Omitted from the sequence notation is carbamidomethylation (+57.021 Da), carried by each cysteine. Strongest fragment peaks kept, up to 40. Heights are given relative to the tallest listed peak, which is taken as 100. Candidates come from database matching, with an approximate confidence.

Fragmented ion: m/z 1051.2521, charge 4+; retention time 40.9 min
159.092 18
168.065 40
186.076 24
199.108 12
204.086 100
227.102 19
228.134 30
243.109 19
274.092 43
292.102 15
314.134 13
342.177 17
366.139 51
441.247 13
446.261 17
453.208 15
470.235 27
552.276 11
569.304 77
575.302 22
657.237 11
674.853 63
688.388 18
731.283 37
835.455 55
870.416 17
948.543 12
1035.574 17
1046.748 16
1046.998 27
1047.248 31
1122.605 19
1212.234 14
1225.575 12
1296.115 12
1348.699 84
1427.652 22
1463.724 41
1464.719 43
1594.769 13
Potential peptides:
  VQQNVPSGTDTGDPQSKPLGDWAAGTMDPESSIFIEDAIK, 90%
PTMs: none
Elemental formula: C181H281N47O66S
Calculated monoisotopic mass: 4200.9797 Da
Mass error: -0.1 ppm
Matched intensity: 70%
Bond coverage: 15 of 39
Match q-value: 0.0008
Fragment ions: 159.092 imm. W | 199.108 internal-PE-CO | 227.102 internal-PE | 228.134 b2 | 243.109 internal-QN | 314.134 internal-PES | 342.177 internal-QNV | 441.247 internal-PQSK | 446.261 y4 | 453.208 b4-NH3 | 470.235 b4 | 552.276 b5-NH3 | 569.304 b5 | 575.302 y5 | 674.853 y12²⁺ | 688.388 y6 | 835.455 y7 | 870.416 b17²⁺ | 948.543 y8 | 1035.574 y9 | 1046.748 prec-H2O⁴⁺ | 1046.998 prec-NH3⁴⁺ | 1047.248 prec-NH3⁴⁺ 13C | 1122.605 y10 | 1225.575 b24²⁺ | 1348.699 y12 | 1427.652 b28²⁺ | 1463.724 y13 | 1464.719 y13 13C | 1594.769 y14

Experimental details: The sample: material: plasma. Digested with trypsin. Fragmentation method: HCD.